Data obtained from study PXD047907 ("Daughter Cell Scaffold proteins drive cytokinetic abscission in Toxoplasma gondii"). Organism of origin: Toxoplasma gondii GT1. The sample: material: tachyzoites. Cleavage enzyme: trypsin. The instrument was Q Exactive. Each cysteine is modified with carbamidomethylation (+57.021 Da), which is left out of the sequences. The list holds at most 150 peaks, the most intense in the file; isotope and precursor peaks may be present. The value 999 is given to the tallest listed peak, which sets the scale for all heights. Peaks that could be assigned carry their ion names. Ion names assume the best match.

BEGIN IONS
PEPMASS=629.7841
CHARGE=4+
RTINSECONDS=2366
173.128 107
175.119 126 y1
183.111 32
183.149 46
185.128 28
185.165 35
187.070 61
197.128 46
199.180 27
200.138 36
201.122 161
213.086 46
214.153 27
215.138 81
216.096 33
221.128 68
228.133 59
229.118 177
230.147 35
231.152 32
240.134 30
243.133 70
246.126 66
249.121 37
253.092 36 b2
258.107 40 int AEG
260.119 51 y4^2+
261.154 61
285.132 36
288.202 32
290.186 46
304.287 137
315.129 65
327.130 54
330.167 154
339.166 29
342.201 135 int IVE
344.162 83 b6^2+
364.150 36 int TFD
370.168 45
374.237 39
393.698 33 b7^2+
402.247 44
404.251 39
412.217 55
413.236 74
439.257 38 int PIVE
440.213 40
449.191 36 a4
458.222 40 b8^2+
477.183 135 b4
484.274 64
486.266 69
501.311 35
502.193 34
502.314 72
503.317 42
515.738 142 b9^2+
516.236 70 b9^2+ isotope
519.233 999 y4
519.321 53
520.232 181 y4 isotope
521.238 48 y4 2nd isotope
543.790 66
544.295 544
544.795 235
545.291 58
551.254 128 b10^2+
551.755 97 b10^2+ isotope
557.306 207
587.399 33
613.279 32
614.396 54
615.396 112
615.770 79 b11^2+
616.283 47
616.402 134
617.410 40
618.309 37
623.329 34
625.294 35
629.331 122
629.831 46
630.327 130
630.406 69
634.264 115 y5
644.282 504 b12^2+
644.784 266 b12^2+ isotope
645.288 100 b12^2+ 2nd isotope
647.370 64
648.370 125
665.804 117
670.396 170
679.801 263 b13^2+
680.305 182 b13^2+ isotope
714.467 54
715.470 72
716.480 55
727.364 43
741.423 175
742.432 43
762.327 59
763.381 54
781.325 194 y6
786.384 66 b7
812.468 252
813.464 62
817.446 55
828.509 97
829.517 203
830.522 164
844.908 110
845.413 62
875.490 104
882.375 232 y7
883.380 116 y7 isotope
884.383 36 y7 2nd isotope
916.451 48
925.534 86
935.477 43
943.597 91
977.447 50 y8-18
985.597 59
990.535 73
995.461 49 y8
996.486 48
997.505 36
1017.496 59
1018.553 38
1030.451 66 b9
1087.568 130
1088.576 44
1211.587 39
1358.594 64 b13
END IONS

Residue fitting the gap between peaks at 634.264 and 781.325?
A difference of 147.061 is observed; it matches phenylalanine (F), residue mass 147.068.

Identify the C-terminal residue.
Arginine (R).

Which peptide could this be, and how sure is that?
HDSHPIVEDAEGAYLTFDPSCR - 0.99